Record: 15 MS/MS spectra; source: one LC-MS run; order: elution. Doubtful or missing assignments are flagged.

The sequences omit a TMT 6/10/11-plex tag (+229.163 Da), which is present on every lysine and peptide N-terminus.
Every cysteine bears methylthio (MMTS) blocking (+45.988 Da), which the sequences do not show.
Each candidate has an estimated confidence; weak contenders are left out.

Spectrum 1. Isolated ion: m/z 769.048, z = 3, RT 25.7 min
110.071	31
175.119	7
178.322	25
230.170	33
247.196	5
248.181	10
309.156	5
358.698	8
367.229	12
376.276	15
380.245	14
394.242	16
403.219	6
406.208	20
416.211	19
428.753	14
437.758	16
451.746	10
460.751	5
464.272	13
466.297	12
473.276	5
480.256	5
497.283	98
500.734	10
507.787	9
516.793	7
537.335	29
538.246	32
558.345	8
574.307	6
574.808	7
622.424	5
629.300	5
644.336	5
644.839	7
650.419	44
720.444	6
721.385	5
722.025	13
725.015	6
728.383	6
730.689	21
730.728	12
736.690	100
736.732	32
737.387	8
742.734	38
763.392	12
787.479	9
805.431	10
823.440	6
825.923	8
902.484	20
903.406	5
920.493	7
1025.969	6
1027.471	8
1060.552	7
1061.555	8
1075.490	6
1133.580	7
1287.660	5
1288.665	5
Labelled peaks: y1 +R 175.12; y5 497.28; y9 903.41; y10(2+) +P 500.73; b1 +H 367.23; b2 +V 466.30; b3 +A 537.34; b4 +L 650.42; b5 +H 787.48; b5(2+) 394.24; b6(2+) +S 437.76; b7(2+) +A 473.28; b8(2+) +S 516.79; b9(2+) +N[Deamidated] 574.31; y5-NH3 480.26; y9-H3PO4 805.43; y9-H3PO4(2+) 403.22; y10-H3PO4 902.48; y10-H3PO4(2+) 451.75; y12-H3PO4 1060.55; b6-H2O(2+) 428.75; b7-H2O(2+) 464.27; b8-H2O(2+) 507.79; b11-H2O 1287.66; b11-H2O(2+) 644.34; a4 622.42; Imm-H 110.07; cleaved tag 230.17; b9(2+) isotope 574.81; y12-H3PO4 isotope 1061.56; b11-H2O isotope 1288.67
Possible identities:
1. HVALHSASN[Deamidated]GTPPAGT[Phospho]PPGAR - 90%
Calculated mass: 2304.1215 Da; Explained intensity: 49%

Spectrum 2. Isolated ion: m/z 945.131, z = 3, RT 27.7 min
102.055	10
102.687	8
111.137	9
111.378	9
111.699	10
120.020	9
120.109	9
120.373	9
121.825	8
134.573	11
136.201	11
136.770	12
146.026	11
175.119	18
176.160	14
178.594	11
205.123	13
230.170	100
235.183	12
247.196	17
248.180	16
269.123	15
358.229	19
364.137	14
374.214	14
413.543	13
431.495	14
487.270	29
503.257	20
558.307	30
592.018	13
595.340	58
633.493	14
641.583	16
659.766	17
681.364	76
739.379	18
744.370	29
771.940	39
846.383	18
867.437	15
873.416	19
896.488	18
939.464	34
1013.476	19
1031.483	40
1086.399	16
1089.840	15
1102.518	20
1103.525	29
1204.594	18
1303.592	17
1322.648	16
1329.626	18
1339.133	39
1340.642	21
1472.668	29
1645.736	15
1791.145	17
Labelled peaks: y1 +R 175.12; y3 +AQ 374.21; y4 +E 503.26; y8(2+) 595.34; y10(2+) +GD 681.36; b1 +Q 358.23; b2 +E 487.27; b3 +A 558.31; b5 +GE 744.37; b6 +E 873.42; b8 +GT 1031.48; b9 +A 1102.52; b13 1472.67; b8-H2O 1013.48; precursor-NH3(3+) 939.46; Imm-E 102.06; cleaved tag 230.17
Possible identities:
1. QEAGEEGTAPSAN[Deamidated]GDTKVEEAQR - 90%
Calculated mass: 2832.3779 Da; Explained intensity: 47%

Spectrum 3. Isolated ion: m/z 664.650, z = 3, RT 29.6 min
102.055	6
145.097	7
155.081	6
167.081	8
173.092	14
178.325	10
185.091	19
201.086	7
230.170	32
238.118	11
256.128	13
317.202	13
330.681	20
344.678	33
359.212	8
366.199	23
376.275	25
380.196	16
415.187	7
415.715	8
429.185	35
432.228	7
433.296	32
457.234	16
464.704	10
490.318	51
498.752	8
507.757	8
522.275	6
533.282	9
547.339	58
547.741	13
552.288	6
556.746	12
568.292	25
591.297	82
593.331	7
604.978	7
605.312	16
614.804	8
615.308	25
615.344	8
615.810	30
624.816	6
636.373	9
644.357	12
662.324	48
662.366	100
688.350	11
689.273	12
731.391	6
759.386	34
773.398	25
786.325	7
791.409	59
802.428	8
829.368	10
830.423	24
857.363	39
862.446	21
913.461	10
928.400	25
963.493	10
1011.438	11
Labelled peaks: y1 +K 376.28; y2 +G 433.30; y3 +G 490.32; y4 +G 547.34; y5 +N[Deamidated] 662.37; y6 +E 791.41; y7 +A 862.45; y8 +T 963.49; y10(2+) +AT 568.29; b1 +E 359.21; b2 +Y 522.28; b3 +S[Phospho] 689.27; b4 +P 786.33; b5 +A 857.36; b6 +A 928.40; y6-H2O 773.40; b3-H3PO4 591.30; b4-H3PO4 688.35; b5-H3PO4 759.39; b6-H3PO4 830.42; b7-H2O 1011.44; a5 829.37; int. AT-CO 145.10; int. AT-H2O 155.08; int. AT 173.09; int. AE 201.09; Imm-E 102.06; cleaved tag 230.17
Possible identities:
1. EYS[Phospho]PAATTAEN[Deamidated]GGGK - 90%
Calculated mass: 1990.9291 Da; Explained intensity: 60%

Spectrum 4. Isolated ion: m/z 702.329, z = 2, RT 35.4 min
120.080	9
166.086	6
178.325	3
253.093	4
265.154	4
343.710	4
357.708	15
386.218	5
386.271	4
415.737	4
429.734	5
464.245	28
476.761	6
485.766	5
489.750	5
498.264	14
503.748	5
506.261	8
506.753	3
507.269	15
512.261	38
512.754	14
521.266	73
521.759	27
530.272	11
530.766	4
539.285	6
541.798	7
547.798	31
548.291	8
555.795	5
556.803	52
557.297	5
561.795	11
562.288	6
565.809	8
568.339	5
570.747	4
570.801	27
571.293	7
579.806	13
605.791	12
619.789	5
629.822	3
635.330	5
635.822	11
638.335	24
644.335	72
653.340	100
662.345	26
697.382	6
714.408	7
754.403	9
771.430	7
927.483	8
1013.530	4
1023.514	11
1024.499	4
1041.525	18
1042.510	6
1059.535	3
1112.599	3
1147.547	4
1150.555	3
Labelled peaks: y1 +F 166.09; y2 +V 265.15; b1 +R 386.27; b5 714.41; b5(2+) 357.71; b6 +G 771.43; b6(2+) 386.22; b7(2+) +S 429.73; b10(2+) +S[Phospho]NV 619.79; b4-NH3 568.34; b5-NH3 697.38; b6-NH3 754.40; b8-H3PO4 927.48; b8-H3PO4(2+) 464.25; b9-H3PO4 1041.53; b9-H3PO4(2+) 521.27; b10-H3PO4(2+) 570.80; precursor-H3PO4(2+) 653.34; Imm-F 120.08
Possible identities:
1. RAGAEGSS[Phospho]NVF - 95%
Calculated mass: 1402.6445 Da; Explained intensity: 39%

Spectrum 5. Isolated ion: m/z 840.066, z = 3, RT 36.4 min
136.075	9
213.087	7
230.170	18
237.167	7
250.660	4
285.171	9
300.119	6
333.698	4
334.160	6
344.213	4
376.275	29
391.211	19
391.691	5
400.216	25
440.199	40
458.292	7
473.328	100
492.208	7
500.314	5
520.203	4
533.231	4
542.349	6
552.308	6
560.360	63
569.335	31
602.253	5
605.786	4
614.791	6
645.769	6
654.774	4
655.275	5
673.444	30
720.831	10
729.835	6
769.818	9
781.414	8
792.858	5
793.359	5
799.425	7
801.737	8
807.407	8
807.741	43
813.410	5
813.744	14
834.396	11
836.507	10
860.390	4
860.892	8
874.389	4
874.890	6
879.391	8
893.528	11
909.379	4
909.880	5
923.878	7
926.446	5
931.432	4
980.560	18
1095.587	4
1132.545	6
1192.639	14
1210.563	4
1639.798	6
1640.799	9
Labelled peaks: y1 +K 376.28; y2 +P 473.33; y2(2+) 237.17; y3 +S 560.36; y4 +L 673.44; y5 +Y 836.51; y6 +G 893.53; y7 +S 980.56; y8 +D 1095.59; y9 +P 1192.64; y14(2+) 860.39; b1 +N 344.21; b2 +R 500.31; b2(2+) 250.66; b5 +SPN[Deamidated] 799.43; b5(2+) 400.22; b12(2+) 769.82; y3-H2O 542.35; y15-NH3(2+) 909.38; b3-H2O 569.34; b3-H2O(2+) 285.17; b4-H2O(2+) 333.70; b5-H2O 781.41; b5-H2O(2+) 391.21; b10-H3PO4(2+) 614.79; b10-H2O(2+) 654.77; b12-H3PO4(2+) 720.83; b14-H3PO4(2+) 792.86; b15-H3PO4(2+) 874.39; precursor-H3PO4(3+) 807.41; precursor-NH3(3+) 834.40; int. PN[Deamidated] 213.09; int. SPN[Deamidated] 300.12; int. PDSGY 520.20; Imm-Y 136.08; cleaved tag 230.17; b10-H2O(2+) isotope 655.28; b14-H3PO4(2+) isotope 793.36; y14(2+) isotope 860.89; b15-H3PO4(2+) isotope 874.89; y15-NH3(2+) isotope 909.88
Possible identities:
1. NRSPN[Deamidated]GES[Phospho]SSPDSGYLSPK - 90%
Calculated mass: 2517.1790 Da; Explained intensity: 72%

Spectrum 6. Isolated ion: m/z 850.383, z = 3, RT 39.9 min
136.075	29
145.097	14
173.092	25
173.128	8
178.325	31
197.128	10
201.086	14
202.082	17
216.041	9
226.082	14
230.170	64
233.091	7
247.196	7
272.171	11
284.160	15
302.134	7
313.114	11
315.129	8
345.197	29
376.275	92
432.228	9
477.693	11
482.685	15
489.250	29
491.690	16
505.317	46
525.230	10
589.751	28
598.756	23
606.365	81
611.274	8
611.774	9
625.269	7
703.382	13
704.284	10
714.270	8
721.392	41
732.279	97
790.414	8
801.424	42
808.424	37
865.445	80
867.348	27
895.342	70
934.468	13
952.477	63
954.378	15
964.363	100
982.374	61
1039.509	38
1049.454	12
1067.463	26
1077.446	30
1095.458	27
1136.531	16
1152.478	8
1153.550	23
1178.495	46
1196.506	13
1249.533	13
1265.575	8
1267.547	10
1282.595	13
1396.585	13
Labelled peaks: y1 +K 376.28; y2 +Q[Deamidated] 505.32; y3 +T 606.37; y4 +D 721.39; y5 +S 808.42; y6 +G 865.45; y7 +S 952.48; y8 +S 1039.51; y9 +N 1153.55; y10 +E 1282.60; b1 +D 345.20; b2 +S 432.23; b3 +G 489.25; b4 +Y[Phospho] 732.28; b5 +Y 895.34; b6 +S 982.37; b7 +L 1095.46; b8 +T 1196.51; b9 +A 1267.55; b10 +E 1396.59; y4-H2O 703.38; y5-H2O 790.41; y7-H2O 934.47; y9-NH3 1136.53; y10-NH3 1265.58; b4-H2O 714.27; b6-H2O 964.36; b7-H2O 1077.45; b8-H2O 1178.50; b9-H2O 1249.53; a4 704.28; a5 867.35; a6 954.38; a7 1067.46; int. TA-CO 145.10; int. TA 173.09; int. AE 201.09; int. NS 202.08; int. TAE 302.13; int. AEN 315.13; Imm-Y 136.08; Imm-Y(ph) 216.04; cleaved tag 230.17
Possible identities:
1. DSGY[Phospho]YSLTAENSSGSDTQ[Deamidated]K - 90%
Calculated mass: 2548.1260 Da; Explained intensity: 82%

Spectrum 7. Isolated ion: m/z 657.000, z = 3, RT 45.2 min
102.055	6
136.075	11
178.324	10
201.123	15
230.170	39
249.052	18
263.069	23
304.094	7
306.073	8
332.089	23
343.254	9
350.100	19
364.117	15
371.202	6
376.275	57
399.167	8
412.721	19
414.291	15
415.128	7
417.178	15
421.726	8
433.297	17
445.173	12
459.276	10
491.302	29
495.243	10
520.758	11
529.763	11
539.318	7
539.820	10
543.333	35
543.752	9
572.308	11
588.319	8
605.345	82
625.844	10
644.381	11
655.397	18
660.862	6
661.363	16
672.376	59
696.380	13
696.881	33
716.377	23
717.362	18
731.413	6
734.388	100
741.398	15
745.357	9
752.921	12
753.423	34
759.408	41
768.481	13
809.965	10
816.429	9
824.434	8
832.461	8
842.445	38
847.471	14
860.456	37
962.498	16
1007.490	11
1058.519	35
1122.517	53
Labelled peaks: y1 +K 376.28; y2 +D 491.30; y3 +N 605.35; y4 +E 734.39; y5 +I 847.47; y6 +D 962.50; b1 +L 343.25; b2 +A 414.29; b3 +Q[Deamidated] 543.33; b4 +E 672.38; b5 +S 759.41; b6 +T 860.46; b7 +M[Oxidation] 1007.49; b8 +D 1122.52; y3-NH3 588.32; y4-H2O 716.38; y4-NH3 717.36; b5-H2O 741.40; b6-H2O 842.45; b8-CH4SO 1058.52; a4 644.38; a5 731.41; a6 832.46; int. M[Oxidation]D 263.07; int. TM[Oxidation]D 364.12; Imm-E 102.06; cleaved tag 230.17
Possible identities:
1. LAQ[Deamidated]ESTM[Oxidation]DIENDK - 99%
Calculated mass: 1967.9763 Da; Explained intensity: 63%

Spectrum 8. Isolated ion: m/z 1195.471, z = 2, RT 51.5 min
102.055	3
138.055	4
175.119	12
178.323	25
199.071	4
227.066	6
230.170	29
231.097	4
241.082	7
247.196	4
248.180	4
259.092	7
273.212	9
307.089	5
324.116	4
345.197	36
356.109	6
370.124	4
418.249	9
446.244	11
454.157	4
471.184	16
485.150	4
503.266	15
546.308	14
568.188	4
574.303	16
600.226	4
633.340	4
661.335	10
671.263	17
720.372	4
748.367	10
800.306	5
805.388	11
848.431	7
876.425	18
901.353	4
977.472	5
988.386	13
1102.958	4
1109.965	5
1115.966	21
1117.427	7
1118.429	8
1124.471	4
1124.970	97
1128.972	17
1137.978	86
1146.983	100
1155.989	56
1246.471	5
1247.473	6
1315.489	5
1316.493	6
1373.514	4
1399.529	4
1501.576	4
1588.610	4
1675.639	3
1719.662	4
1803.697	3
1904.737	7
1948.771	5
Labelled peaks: y1 +R 175.12; y2 +C 324.12; y3 +F 471.18; y4 +E 600.23; y5 +A 671.26; y6 +E 800.31; y7 +T 901.35; y8 +S 988.39; y9 +E 1117.43; y10 +E 1246.47; b1 +N[Deamidated] 345.20; y2-NH3 307.09; y3-NH3 454.16; y11-H2O 1315.49; Imm-E 102.06; cleaved tag 230.17; y9 isotope 1118.43; y10 isotope 1247.47; y11-H2O isotope 1316.49
Possible identities:
1. N[Deamidated]T[Phospho]GASSGATSEESTEAEFCR - 80%

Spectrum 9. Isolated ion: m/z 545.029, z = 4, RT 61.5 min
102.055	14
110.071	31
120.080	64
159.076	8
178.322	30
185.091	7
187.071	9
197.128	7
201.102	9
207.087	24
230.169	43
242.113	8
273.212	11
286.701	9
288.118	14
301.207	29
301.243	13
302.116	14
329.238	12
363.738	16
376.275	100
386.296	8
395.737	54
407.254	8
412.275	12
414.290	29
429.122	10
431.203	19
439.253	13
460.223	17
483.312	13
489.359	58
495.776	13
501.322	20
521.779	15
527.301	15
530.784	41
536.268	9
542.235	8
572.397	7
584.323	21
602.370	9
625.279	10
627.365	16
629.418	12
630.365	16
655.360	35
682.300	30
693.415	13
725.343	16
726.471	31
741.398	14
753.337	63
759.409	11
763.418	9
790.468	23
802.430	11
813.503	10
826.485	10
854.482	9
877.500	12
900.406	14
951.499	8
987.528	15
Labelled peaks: y1 +K 376.28; y2 +I 489.36; y4 +GM[Oxidation] 693.42; y5 +P 790.47; y5(2+) 395.74; y6 +S 877.50; y6(2+) 439.25; b1 +V 329.24; b3 +T[Phospho]N[Deamidated] 625.28; b4 +G 682.30; b5 +A 753.34; b6 +F 900.41; y3-CH4SO 572.40; y4-CH4SO 629.42; y5-CH4SO 726.47; y5-CH4SO(2+) 363.74; y6-CH4SO 813.50; y6-CH4SO(2+) 407.25; b2-H3PO4 412.28; b3-H3PO4 527.30; b4-H3PO4 584.32; b5-H3PO4 655.36; b6-H3PO4 802.43; a1 301.24; a5 725.34; int. TG 159.08; int. SP 185.09; int. GE 187.07; int. SPG 242.11; int. TGE 288.12; int. PGM[Oxidation] 302.12; Imm-E 102.06; Imm-F 120.08; cleaved tag 230.17
Possible identities:
1. VT[Phospho]N[Deamidated]GAFTGEISPGM[Oxidation]IK - 75%

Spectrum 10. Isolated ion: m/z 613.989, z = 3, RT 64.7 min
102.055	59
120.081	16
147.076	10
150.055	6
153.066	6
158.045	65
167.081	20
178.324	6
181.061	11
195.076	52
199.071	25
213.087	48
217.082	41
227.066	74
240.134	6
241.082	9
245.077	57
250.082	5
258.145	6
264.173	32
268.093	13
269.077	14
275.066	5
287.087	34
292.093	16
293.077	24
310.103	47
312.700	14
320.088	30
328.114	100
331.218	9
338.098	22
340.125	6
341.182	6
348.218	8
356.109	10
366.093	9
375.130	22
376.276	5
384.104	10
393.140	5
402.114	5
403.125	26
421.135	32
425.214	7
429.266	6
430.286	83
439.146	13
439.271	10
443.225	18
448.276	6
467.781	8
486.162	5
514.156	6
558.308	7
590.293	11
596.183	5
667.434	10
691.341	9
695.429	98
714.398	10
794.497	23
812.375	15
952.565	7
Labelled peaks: y1 +Q 147.08; b1 +T 331.22; b2 +V 430.29; b5 +PPA 695.43; b6 +V 794.50; b8 +TG 952.57; y5-H3PO4 443.23; y6-H3PO4 590.29; y7-H3PO4 691.34; a5 667.43; int. VTG-H2O 240.13; int. VTG 258.15; Imm-F 120.08
Possible identities:
1. TVPPAVTGVTFLS[Phospho]GGQ - 75%

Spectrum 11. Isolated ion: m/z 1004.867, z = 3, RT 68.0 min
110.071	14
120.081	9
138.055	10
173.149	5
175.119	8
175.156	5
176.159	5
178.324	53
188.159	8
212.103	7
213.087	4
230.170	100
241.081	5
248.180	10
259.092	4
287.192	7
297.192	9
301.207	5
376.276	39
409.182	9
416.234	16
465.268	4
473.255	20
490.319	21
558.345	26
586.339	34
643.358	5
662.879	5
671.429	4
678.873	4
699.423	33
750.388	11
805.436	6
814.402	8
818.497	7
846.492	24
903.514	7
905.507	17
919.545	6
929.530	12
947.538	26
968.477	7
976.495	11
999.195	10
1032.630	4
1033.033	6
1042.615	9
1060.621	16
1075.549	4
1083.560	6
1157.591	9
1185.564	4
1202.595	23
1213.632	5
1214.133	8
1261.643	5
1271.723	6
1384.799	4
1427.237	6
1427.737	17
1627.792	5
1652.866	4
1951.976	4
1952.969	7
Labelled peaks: y1 +K 376.28; y2 +N 490.32; y5 +NSN 805.44; y9 1202.60; y13 1627.79; y13(2+) 814.40; y17 1951.98; y17(2+) 976.50; y18(2+) +L 1033.03; y19(2+) +T 1083.56; y21(2+) +LF 1213.63; b1 +G 287.19; b2 +E 416.23; b3 +G 473.26; b4 +I 586.34; b5 +L 699.42; b6 +F 846.49; b7 +T 947.54; b8 +L 1060.62; b11 +PGG 1271.72; b12 +I 1384.80; b16(2+) 905.51; b23(2+) 1261.64; y9-NH3 1185.56; b7-H2O 929.53; b8-H2O 1042.62; a4 558.35; a5 671.43; a6 818.50; a7 919.55; a8 1032.63; int. PN 212.10; int. DP 213.09; Imm-F 120.08; cleaved tag 230.17; y21(2+) isotope 1214.13; y17 isotope 1952.97
Possible identities:
1. GEGILFTLPGGIPGRDPNAN[Deamidated]NSNNK isolated at M+1 - 70%
2. GEGILFTLPGGIPGRDPN[Deamidated]ANNSNNK isolated at M+1 - 15%

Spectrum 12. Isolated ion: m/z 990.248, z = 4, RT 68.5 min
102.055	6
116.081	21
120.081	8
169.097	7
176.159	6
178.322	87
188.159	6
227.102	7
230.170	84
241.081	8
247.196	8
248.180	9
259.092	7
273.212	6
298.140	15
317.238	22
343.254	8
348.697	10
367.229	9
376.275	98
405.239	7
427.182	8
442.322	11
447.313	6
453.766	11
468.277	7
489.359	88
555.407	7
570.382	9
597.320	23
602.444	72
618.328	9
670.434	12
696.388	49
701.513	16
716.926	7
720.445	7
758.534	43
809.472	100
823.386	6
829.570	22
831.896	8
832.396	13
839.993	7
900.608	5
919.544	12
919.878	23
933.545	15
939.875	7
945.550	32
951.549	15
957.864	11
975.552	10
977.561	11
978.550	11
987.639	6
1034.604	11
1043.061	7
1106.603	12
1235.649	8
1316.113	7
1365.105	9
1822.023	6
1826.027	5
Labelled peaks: y1 +K 376.28; y2 +I 489.36; y3 +L 602.44; y4 +V 701.51; y5 +G 758.53; y6 +A 829.57; y7 +A 900.61; y8 +S 987.64; b1 +H 367.23; b2 +T 468.28; b3 +E 597.32; b4 +V 696.39; b4(2+) 348.70; b5 +L 809.47; b5(2+) 405.24; b6(2+) +P 453.77; b7 +A 977.56; b8 +E 1106.60; b9 +E 1235.65; b9(2+) 618.33; b13-H3PO4(2+) 831.90; int. PA 169.10; int. EE-H2O 241.08; int. EE 259.09; int. PAE 298.14; int. PAEE 427.18; Imm-E 102.06; cleaved tag 230.17; b13-H3PO4(2+) isotope 832.40
Possible identities:
1. HTEVLPAEEENDS[Phospho]LGTESSHGAGALESAAGVLIK isolated at M+1 - 70%
2. HTEVLPAEEEN[Deamidated]DS[Phospho]LGTESSHGAGALESAAGVLIK - 10%
3. HTEVLPAEEENDSLGTESS[Phospho]HGAGALESAAGVLIK isolated at M+1 - 10%
4. HTEVLPAEEENDSLGTES[Phospho]SHGAGALESAAGVLIK isolated at M+1 - 5%

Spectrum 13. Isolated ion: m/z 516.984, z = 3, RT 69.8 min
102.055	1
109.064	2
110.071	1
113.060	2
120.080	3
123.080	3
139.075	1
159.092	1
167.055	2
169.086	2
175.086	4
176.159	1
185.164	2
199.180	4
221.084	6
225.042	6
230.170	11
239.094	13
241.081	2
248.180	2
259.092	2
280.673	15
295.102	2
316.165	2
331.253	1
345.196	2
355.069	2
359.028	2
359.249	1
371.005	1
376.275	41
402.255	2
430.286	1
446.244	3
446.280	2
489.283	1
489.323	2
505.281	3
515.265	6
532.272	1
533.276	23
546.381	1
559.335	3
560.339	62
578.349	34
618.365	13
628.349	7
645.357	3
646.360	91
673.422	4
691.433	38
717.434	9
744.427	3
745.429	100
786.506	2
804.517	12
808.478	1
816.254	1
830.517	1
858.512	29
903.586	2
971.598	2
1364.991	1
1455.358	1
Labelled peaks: y1 +K 376.28; y2 +W[Oxidation] 578.35; y3 +L 691.43; y4 +I 804.52; y5 +V 903.59; y8(3+) +TSL 402.26; b1 +D 345.20; b2 +T 446.24; b3 +S 533.28; b4 +L 646.36; b5 +V 745.43; b6 +I 858.51; b7 +L 971.60; y1-NH3 359.25; y2-H2O 560.34; y3-H2O 673.42; y4-H2O 786.51; b3-H2O 515.27; b4-H2O 628.35; a3 505.28; a4 618.37; a5 717.43; a6 830.52; int. LW[Oxidation] 316.17; Imm-W 159.09; cleaved tag 230.17
Possible identities:
1. DTSLVILW[Oxidation]K - 90%
Calculated mass: 1547.9329 Da; Explained intensity: 83%

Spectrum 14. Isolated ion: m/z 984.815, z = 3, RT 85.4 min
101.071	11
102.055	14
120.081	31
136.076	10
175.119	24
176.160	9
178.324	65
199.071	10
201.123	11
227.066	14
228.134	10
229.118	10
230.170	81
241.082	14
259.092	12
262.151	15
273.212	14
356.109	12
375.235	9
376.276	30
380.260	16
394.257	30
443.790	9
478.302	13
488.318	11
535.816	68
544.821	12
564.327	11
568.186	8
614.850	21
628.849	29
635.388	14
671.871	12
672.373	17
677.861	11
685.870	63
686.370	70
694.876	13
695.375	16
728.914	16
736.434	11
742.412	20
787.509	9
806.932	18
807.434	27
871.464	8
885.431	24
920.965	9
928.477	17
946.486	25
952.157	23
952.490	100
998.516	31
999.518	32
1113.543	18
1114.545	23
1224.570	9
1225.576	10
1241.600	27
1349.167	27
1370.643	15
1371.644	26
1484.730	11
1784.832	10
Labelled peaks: y1 +R 175.12; y2 +S 262.15; y3 +I 375.24; y4 +L 488.32; y5 +F 635.39; y6 +T 736.43; y7 +C 885.43; y8 +L 998.52; y9 +D 1113.54; y10 +Q 1241.60; y11 +E 1370.64; b3 +AKE 787.51; b3(2+) 394.26; b4(2+) +V 443.79; y10-NH3 1224.57; b5-H3PO4(2+) 478.30; b6-H3PO4(2+) 535.82; b7-H3PO4(2+) 564.33; b8-H3PO4(2+) 628.85; b9-H3PO4(2+) 685.87; b10-H3PO4(2+) 742.41; b11-H3PO4(2+) 806.93; b13-H3PO4(2+) 928.48; a1 273.21; Imm-Q 101.07; Imm-E 102.06; Imm-F 120.08; cleaved tag 230.17; b9-H3PO4(2+) isotope 686.37; b11-H3PO4(2+) isotope 807.43; y8 isotope 999.52; y9 isotope 1114.55; y10-NH3 isotope 1225.58; y11 isotope 1371.64
Possible identities:
1. AKEVS[Phospho]DGENLEQDLCTFLISR isolated at M+1 - 99%
Calculated mass: 2950.4223 Da; Explained intensity: 60%

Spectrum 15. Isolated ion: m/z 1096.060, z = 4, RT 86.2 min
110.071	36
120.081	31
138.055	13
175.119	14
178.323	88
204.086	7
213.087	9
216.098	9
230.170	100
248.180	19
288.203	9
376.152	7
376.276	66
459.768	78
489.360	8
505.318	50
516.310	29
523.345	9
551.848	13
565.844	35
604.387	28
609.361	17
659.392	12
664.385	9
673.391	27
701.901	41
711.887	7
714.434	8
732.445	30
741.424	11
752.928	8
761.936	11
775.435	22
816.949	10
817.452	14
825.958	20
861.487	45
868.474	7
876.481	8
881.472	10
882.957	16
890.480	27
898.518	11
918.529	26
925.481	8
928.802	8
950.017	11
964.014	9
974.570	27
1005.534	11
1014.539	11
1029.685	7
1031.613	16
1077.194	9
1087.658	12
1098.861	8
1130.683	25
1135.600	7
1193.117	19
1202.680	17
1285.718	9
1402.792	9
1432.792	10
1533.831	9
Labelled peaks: y1 +K 376.28; y2 +E 505.32; y3 +V 604.39; y4 +Q 732.45; y5 +E 861.49; y6 +I 974.57; y7 +L 1087.66; y8 +D 1202.68; b4 918.53; b4(2+) 459.77; b5 +L 1031.61; b5(2+) 516.31; b6 +V 1130.68; b6(2+) 565.84; b7(2+) +S 609.36; b8(2+) +Q 673.39; b9 +G 1402.79; b9(2+) 701.90; b10(2+) +F 775.44; b11(2+) +T 825.96; b12(2+) +E 890.48; b13(2+) +F 964.01; b14(2+) +T 1014.54; b16(2+) +IE 1135.60; b17(2+) +D 1193.12; y4-H2O 714.43; y9-CH4SO 1285.72; y10-CH4SO 1432.79; y11-CH4SO 1533.83; b8-H2O(2+) 664.39; b11-H2O(2+) 816.95; b11-NH3(2+) 817.45; b12-H2O(2+) 881.47; b14-H2O(2+) 1005.53; int. SQ 216.10; int. M[Oxidation]DL 376.15; Imm-H 110.07; Imm-F 120.08; cleaved tag 230.17
Possible identities:
1. SKEDLVSQGFTEFTIEDFHNTFM[Oxidation]DLIEQVEK isolated at M+1 - 80%
2. SKEDLVSQGFTEFTIEDFHN[Deamidated]TFM[Oxidation]DLIEQVEK - 10%
3. SKEDLVSQGFTEFTIEDFH[Oxidation]NTFMDLIEQVEK isolated at M+1 - 5%

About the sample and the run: Sample species: Mus musculus. Peptides were produced with trypsin as the protease. Source instrument: Orbitrap Fusion Lumos.